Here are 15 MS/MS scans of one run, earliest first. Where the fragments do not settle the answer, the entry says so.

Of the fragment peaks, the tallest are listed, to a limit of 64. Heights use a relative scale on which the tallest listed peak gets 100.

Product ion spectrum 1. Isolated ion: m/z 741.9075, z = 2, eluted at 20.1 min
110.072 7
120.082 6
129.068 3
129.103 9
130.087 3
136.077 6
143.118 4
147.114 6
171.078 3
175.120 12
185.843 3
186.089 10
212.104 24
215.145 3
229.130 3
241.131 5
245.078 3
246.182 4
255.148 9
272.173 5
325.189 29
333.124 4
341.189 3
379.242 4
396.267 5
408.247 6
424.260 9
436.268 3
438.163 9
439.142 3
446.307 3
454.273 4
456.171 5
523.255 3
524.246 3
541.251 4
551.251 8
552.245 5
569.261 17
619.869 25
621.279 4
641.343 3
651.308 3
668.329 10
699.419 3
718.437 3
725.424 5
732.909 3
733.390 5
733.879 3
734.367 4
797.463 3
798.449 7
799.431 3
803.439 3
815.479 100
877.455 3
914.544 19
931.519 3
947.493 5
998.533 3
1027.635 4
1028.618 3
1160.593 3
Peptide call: EDPNLVPSISNK[Methyl]R
Confidence in the match: 0.35
Competing matches: -
Fragment annotation:
175.120 y1
212.104 int. PN
245.078 b2
325.189 int. PNL
408.247 y7++
424.260 int. PNLV
438.163 b4-H2O
456.171 b4
551.251 b5-H2O
569.261 b5
619.869 y11++
651.308 b6-NH3
668.329 b6
733.390 precursor-NH3++
797.463 y7-H2O
798.449 y7-NH3
815.479 y7
914.544 y8
947.493 b9-H2O
1027.635 y9

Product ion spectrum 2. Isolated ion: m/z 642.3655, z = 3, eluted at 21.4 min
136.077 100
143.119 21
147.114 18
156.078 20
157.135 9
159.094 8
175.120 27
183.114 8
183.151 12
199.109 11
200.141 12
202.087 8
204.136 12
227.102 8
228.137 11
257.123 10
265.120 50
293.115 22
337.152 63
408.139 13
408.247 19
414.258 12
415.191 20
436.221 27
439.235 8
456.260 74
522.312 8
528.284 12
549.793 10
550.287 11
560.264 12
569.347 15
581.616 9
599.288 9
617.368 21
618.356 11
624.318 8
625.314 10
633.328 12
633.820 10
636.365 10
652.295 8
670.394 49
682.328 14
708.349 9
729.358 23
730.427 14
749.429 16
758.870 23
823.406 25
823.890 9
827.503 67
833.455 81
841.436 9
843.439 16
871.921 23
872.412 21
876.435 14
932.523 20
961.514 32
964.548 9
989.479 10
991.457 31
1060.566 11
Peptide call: K[Methyl]HLEINPDHPIVETLR
Confidence in the match: 0.40
Competing matches: -
Fragment annotation:
175.120 y1
414.258 y7++
522.312 b4
549.793 b9++
617.368 y5
618.356 b5-NH3
636.365 precursor-H2O+++
749.429 b6
827.503 y7
961.514 b8
964.548 y8

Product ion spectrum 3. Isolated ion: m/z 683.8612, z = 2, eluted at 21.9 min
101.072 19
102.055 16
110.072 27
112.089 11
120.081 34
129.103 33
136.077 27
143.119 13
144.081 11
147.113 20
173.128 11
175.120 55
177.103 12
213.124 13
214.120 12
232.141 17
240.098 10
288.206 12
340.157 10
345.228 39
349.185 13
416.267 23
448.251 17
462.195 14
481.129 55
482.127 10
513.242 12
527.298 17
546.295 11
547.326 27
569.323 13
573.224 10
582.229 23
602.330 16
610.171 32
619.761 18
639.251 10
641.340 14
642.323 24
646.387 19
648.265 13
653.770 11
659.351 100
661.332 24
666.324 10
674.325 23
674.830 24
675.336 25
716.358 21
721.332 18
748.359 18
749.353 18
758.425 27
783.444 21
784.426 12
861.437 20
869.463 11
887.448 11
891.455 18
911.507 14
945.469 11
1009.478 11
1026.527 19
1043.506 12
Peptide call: [Formyl]-LAQDGAHVVVSSR
Confidence in the match: 0.85
Competing matches: -
Modified residues: formylation on the N-terminus
Formula: C57H95N19O20
Calculated monoisotopic mass: 1365.7001 Da
Error: +5.7 ppm
Fragment annotation:
101.072 Q immonium
110.072 H immonium
112.089 R-NH3 immonium
175.120 y1
213.124 b2
349.185 y3
448.251 y4
547.326 y5
646.387 y6
675.336 precursor-NH3++
721.332 b7
783.444 y7
911.507 y9
1026.527 y10

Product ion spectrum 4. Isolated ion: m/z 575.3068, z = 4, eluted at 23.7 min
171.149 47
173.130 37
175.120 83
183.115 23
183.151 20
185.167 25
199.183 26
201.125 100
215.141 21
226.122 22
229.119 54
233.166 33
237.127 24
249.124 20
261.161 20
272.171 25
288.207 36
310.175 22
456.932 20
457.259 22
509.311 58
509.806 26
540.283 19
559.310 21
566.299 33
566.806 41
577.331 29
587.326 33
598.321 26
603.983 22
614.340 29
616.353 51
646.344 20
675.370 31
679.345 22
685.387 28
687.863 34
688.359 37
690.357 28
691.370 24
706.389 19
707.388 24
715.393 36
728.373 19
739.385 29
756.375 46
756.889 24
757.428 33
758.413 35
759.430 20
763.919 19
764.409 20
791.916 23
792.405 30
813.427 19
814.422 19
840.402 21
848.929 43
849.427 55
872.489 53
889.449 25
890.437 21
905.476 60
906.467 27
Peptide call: VEFLLNAHSSK[Methyl]DEVQNAVQR
Confidence in the match: 0.20
Competing matches: VEFLLNAHSSKDE[Methyl]VQNAVQR (0.10); VEFLLNAHSSKD[Methyl]EVQNAVQR (0.05)
Fragment annotation (first sequence):
175.120 y1
201.125 a2
229.119 b2
566.299 y15+++
587.326 y5
603.983 y16+++
679.345 y12-NH3++
687.863 y12++
688.359 y12++ 13C
715.393 y6
756.375 y13++
791.916 y14++
792.405 b14++
840.402 y15-NH3++
848.929 y15++
849.427 y15++ 13C
905.476 y16++
906.467 b8-H2O

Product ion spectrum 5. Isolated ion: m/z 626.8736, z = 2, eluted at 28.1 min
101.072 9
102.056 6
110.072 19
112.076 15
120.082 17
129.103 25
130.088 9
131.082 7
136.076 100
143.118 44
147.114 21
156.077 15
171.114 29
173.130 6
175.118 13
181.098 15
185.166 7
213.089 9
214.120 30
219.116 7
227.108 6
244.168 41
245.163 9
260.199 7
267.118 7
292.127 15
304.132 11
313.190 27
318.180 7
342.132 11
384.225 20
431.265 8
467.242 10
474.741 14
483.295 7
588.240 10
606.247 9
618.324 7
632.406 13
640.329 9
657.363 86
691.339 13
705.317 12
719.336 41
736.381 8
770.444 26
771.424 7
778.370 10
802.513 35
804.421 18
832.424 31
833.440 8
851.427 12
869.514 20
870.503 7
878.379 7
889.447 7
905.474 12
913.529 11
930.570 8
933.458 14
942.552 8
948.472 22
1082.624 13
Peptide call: AVGK[Formyl]VIPELNGK
Confidence in the match: 0.90
Competing matches: -
Modified residues: formylation on K4
Formula: C56H97N15O17
Calculated monoisotopic mass: 1251.7187 Da
Error: +11.1 ppm
Fragment annotation:
102.056 E immonium
129.103 y1-H2O
130.088 y1-NH3
143.118 a2
147.114 y1
171.114 b2
313.190 int. VGK[Formyl]
318.180 y3
384.225 b4
431.265 y4
483.295 b5
640.329 y6-NH3
657.363 y6
770.444 y7
869.514 y8
1082.624 y10

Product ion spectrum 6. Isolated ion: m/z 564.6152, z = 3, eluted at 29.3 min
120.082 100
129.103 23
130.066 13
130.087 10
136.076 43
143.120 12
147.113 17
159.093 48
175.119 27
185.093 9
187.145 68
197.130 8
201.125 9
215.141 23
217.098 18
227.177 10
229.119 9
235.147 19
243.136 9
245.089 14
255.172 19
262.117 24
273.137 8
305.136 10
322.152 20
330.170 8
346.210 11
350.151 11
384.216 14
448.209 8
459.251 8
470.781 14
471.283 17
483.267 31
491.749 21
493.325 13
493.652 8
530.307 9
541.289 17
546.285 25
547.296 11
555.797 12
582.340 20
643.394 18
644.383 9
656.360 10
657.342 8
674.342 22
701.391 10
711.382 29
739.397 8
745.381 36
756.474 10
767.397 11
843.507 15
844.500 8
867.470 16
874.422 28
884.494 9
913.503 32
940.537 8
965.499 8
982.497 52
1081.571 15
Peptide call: no peptide assigned

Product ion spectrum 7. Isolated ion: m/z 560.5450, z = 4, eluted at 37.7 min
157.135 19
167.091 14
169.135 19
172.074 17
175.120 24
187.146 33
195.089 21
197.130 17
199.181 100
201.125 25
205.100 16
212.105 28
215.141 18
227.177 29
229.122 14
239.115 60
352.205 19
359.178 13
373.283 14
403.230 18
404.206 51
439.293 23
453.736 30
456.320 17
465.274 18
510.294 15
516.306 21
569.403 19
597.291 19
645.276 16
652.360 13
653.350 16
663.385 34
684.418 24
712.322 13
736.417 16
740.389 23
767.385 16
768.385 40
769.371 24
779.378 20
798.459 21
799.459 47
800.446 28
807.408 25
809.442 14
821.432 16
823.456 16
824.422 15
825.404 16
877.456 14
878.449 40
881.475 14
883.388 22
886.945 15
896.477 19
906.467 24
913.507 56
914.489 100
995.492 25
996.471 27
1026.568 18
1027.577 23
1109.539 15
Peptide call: LGEHNIE[Methyl]VLEGNEQFINAAK
Confidence in the match: 0.20
Competing matches: LGE[Methyl]HNIEVLEGNEQFINAAK (0.20)
Fragment annotation (first sequence):
201.125 y2-NH3
403.230 y4
404.206 b7++
453.736 b8++
516.306 y5
663.385 y6
807.408 b7
906.467 b8

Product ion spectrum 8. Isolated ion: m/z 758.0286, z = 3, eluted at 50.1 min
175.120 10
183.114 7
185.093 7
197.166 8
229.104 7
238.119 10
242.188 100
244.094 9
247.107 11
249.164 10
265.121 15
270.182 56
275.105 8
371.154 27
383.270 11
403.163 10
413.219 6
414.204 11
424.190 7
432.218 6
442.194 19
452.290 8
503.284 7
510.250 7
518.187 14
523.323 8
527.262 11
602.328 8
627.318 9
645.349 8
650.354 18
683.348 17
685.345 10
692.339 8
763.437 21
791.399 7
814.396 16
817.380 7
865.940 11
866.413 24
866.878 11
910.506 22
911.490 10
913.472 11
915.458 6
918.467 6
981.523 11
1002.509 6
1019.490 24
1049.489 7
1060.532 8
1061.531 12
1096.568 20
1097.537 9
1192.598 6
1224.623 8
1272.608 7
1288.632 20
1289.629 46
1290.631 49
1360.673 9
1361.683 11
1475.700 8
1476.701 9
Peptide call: STQ[Deamidated]YM[Oxidation]KEYQDAFLFNELK
Confidence in the match: 0.65
Competing matches: STQYM[Oxidation]KEYQ[Deamidated]DAFLFNELK (0.15)
Fragment annotation (first sequence):
242.188 y2-H2O
503.284 y4
650.354 y5
685.345 y11-H2O++
763.437 y6
910.506 y7
1096.568 y9
1224.623 y10

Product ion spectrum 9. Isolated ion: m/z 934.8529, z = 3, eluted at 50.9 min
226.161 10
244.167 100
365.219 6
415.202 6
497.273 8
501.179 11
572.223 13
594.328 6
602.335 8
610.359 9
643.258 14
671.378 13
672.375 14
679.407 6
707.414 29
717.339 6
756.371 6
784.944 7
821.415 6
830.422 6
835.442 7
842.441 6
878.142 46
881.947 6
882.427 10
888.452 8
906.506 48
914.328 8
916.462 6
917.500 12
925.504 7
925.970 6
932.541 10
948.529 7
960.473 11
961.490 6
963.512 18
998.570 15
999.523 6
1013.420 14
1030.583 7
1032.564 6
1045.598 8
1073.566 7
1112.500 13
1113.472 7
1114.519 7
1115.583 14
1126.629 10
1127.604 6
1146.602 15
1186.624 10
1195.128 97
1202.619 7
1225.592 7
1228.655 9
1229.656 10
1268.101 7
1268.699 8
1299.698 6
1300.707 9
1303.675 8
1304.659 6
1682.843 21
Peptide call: VAPPGLTQIPQIQK[Formyl]TEISFRPNDPK
Confidence in the match: 0.35
Competing matches: -
Fragment annotation:
244.167 y2
365.219 b4
842.441 y14-NH3++
878.142 y23+++
960.473 y8
963.512 y16++
1073.566 y9
1202.619 y10
1303.675 y11

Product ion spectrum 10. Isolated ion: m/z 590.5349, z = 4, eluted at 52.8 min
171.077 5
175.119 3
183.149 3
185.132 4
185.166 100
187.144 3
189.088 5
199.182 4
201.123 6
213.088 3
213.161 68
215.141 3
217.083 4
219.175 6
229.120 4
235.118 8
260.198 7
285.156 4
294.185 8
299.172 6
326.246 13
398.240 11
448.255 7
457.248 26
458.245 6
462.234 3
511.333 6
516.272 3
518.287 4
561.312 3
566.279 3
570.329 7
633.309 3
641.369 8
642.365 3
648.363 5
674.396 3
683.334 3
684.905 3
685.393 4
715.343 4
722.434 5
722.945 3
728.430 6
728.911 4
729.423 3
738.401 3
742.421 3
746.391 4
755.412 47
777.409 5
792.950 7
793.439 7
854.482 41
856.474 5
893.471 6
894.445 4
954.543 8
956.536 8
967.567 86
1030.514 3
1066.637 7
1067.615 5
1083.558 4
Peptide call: TDPHLC[Carbamidomethyl]DFLETHFLDEEVK[Methyl]
Confidence in the match: 0.20
Competing matches: TDPHLC[Carbamidomethyl]DFLETHFLDE[Methyl]EVK (0.05); TDPHLC[Carbamidomethyl]DFLETHFLDEE[Methyl]VK (0.05)
Fragment annotation (first sequence):
189.088 a2
217.083 b2
260.198 y2
518.287 y4
566.279 y9++
633.309 y5
746.391 y6
893.471 y7
1030.514 y8

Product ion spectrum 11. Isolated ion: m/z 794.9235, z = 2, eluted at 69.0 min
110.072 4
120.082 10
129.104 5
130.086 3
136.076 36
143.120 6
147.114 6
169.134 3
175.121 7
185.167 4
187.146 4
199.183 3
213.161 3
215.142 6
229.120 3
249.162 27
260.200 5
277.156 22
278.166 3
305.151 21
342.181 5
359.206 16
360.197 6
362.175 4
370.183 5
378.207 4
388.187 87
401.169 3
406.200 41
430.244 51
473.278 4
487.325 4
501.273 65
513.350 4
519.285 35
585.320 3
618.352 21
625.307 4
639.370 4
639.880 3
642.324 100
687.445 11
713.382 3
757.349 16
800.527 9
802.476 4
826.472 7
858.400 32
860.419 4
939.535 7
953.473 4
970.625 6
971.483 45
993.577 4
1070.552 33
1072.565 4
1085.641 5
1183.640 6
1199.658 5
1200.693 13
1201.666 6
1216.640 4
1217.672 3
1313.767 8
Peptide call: [Formyl]-LYTLVLTDPDAPSR
Confidence in the match: 0.90
Competing matches: -
Modified residues: formylation on the N-terminus
Formula: C71H113N17O24
Calculated monoisotopic mass: 1587.8144 Da
Error: +11.3 ppm
Fragment annotation:
136.076 Y immonium
175.121 y1
185.167 int. LV-CO
187.146 int. TL-CO
213.161 int. LV
215.142 int. TL
277.156 a2
305.151 b2
342.181 y3-NH3
359.206 y3
378.207 a3
388.187 b3-H2O
406.200 b3
430.244 y4
501.273 b4-H2O
519.285 b4
618.352 b5
642.324 y6
757.349 y7
858.400 y8
953.473 y9-H2O
971.483 y9
1070.552 y10
1183.640 y11

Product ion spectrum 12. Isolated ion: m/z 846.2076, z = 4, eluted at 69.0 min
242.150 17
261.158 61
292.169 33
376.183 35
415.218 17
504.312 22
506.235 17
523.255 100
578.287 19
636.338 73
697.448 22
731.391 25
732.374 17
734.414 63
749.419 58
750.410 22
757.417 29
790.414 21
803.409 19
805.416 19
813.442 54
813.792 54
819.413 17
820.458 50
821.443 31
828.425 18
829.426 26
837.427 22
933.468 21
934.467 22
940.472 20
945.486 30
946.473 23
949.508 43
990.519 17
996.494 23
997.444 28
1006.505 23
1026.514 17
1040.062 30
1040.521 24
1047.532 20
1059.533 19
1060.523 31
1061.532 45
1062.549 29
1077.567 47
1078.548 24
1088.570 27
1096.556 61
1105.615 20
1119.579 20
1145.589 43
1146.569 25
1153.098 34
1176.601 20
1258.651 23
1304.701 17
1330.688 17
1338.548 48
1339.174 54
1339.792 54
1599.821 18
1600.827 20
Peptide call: SIVDYKPNLDLLEQQH[Carbamidomethyl]QLIQEALIFDNK
Confidence in the match: 0.70
Competing matches: -
Fragment annotation:
242.150 int. QL
261.158 y2
292.169 int. YK
376.183 y3
415.218 b4
523.255 y4
578.287 b5
636.338 y5
731.391 b18+++
749.419 y6
813.442 y13++
820.458 y7
949.508 y8
1059.533 y9-H2O
1060.523 y9-NH3
1062.549 y17++
1077.567 y9
1096.556 b18++
1145.589 b10
1153.098 b19++
1176.601 y19++
1258.651 b11

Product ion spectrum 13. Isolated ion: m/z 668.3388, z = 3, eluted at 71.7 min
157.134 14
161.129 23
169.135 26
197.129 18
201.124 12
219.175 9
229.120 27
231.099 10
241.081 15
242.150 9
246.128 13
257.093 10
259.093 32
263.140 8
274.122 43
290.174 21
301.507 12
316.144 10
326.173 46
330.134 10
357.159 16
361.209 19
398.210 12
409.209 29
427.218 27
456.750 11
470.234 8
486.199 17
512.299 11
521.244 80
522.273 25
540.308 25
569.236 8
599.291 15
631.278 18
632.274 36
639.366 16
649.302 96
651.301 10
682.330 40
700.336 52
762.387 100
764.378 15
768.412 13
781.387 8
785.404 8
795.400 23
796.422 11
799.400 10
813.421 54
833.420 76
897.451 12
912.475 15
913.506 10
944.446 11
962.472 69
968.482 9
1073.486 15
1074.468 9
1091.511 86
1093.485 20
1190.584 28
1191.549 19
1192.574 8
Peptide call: IC[Carbamidomethyl]PVETLVEEAIQC[Carbamidomethyl]AEK[Methyl]
Confidence in the match: 0.80
Competing matches: IC[Carbamidomethyl]PVETLVEEAIQC[Carbamidomethyl]AE[Methyl]K (0.10)
Fragment annotation (first sequence):
161.129 y1
169.135 int. PV-CO
197.129 int. PV
201.124 int. VE-CO
229.120 int. VE
231.099 int. ET
242.150 int. IQ
246.128 a2
259.093 int. EE
274.122 b2
290.174 y2
316.144 y5-H2O++
326.173 int. PVE
330.134 int. EEA
357.159 int. C[Carbamidomethyl]PV
361.209 y3
521.244 y4
540.308 int. PVETL
599.291 b5
632.274 y5-NH3
649.302 y5
682.330 b6-H2O
700.336 b6
762.387 y6
795.400 b7-H2O
813.421 b7
833.420 y7
912.475 b8
944.446 y8-H2O
962.472 y8
1073.486 y9-H2O
1074.468 y9-NH3
1091.511 y9
1190.584 y10

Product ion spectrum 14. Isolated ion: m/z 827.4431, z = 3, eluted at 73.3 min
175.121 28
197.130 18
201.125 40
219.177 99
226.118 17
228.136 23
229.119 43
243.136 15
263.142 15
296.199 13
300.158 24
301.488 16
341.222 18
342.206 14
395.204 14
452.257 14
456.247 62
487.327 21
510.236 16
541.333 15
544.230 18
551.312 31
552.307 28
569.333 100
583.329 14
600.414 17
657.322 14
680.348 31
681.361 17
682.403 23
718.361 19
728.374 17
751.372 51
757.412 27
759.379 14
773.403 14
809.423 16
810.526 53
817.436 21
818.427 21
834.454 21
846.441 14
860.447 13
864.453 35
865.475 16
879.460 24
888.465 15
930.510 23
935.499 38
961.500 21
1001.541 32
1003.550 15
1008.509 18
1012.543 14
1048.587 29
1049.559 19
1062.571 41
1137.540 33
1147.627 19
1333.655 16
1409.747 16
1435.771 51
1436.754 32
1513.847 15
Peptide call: DPDEPVLLEEPVVLALAEK[Formyl]YGR
Confidence in the match: 0.90
Competing matches: -
Modified residues: formylation on K19
Formula: C112H178N26O37
Calculated monoisotopic mass: 2479.2846 Da
Error: +9.2 ppm
Fragment annotation:
175.121 y1
296.199 int. PVV
395.204 y3
680.348 y5
751.372 y6
846.441 y7-H2O
864.453 y7
879.460 b8
935.499 y8
1003.550 y18-H2O++
1008.509 b9
1048.587 y9
1137.540 b10
1147.627 y10
1333.655 b12

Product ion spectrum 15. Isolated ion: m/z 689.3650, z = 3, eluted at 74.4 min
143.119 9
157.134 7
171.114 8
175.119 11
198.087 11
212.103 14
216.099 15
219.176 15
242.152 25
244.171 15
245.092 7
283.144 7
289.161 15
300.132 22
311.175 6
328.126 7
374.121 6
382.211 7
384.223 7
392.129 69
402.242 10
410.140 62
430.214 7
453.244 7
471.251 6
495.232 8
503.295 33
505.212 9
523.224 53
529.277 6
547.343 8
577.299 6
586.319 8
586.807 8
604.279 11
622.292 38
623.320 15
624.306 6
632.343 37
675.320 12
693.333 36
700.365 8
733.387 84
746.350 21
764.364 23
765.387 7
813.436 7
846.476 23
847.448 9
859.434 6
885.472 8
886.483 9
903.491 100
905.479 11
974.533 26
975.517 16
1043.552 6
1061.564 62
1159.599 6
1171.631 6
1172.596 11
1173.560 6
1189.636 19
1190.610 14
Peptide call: [Formyl]-FSM[Oxidation]LVAAIQSAGLTETLNR
Confidence in the match: 0.85
Competing matches: -
Modified residues: formylation on the N-terminus and oxidation on M3
Formula: C89H148N24O30S
Calculated monoisotopic mass: 2065.0514 Da
Error: +10.5 ppm
Fragment annotation:
143.119 int. VA-CO
171.114 int. VA
175.119 y1
198.087 int. QS-H2O
216.099 int. QS
242.152 int. IQ
245.092 b2-H2O
289.161 y2
384.223 int. AAIQ
392.129 b3-H2O
402.242 y3
410.140 b3
495.232 a4
503.295 y4
505.212 b4-H2O
523.224 b4
586.807 y11-NH3++
604.279 b5-H2O
622.292 b5
632.343 y5
675.320 b6-H2O
693.333 b6
700.365 b7-CH4SO
733.387 y6
746.350 b7-H2O
764.364 b7
846.476 y7
859.434 b8-H2O
885.472 y8-H2O
886.483 y8-H2O 13C
903.491 y8
974.533 y9
1043.552 y10-H2O
1061.564 y10
1172.596 y11-NH3
1189.636 y11

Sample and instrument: This one is from Homo sapiens. FFPE sections deparaffinized (xylene, ethanol series), lysed/reduced/alkylated at 99°C, trypsin digested, C18 desalted; EASY-nLC 1200 C18 75 min gradient on Q Exactive HF-X, DDA, HCD. The digesting enzyme was trypsin. MS/MS fragmentation: HCD.